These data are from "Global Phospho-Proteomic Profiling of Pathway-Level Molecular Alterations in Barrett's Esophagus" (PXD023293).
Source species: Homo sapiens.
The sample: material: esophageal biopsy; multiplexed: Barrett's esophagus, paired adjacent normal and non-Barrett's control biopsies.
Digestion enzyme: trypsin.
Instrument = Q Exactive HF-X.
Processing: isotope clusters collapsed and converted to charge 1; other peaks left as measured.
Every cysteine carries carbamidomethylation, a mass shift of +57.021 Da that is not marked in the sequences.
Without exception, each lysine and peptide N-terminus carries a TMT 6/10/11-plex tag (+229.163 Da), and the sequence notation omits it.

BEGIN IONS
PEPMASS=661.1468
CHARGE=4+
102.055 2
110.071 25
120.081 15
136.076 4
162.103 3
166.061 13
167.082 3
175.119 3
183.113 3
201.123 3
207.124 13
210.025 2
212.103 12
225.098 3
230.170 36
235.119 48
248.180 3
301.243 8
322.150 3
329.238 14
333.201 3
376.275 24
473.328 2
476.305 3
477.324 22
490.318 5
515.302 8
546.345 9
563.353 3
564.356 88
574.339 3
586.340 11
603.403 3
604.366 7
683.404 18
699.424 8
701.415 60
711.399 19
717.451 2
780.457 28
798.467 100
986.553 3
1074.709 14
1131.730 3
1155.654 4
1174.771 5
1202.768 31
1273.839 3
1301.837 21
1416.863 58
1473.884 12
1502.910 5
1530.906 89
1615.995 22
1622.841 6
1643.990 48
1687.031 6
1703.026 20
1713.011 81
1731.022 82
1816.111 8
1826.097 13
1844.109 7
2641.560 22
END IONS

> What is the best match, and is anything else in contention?
VFGALKGAVDGGLSIPHSTK
Assignment confidence: 99%

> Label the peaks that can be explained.
110.071: immonium H
120.081: immonium F
183.113: internal-LS-H2O
201.123: internal-LS
207.124: internal-PH-CO
225.098: internal-HS
230.170: tag ion
235.119: internal-PH
301.243: a1
322.150: internal-PHS
329.238: b1
376.275: y1
476.305: b2
477.324: y2
546.345: y3-H2O
564.356: y3
604.366: b4
683.404: y4-H2O
701.415: y4
711.399: y12-H2O++
717.451: b5
780.457: y5-H2O
798.467: y5
1074.709: b6
1131.730: b7
1174.771: a8
1202.768: b8
1273.839: a9
1301.837: b9
1416.863: b10
1473.884: b11
1502.910: a12
1530.906: b12
1615.995: a13
1643.990: b13
1703.026: a14
1713.011: b14-H2O
1731.022: b14
1816.111: a15
1826.097: b15-H2O
1844.109: b15
2641.560: prec